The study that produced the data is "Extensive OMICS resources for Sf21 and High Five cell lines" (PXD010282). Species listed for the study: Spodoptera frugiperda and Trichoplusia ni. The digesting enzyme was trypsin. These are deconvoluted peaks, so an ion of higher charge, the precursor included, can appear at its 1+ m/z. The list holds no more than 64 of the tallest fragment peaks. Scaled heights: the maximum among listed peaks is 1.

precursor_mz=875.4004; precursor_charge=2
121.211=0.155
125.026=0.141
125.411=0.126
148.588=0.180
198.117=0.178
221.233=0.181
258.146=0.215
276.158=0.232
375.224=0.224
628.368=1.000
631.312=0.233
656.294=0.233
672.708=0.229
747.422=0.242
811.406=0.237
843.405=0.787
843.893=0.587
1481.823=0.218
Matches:
* (-17.03)-QVVDM(+15.99)M(+15.99)EHHPGVVEK (0.60)
Neutral mass: 1748.786 Da
Identified fragments:
mz,ion
258.146,y2-H2O
276.158,y2
375.224,y3
628.368,y6
747.422,y7-H2O
843.405,parent-CH4SO^2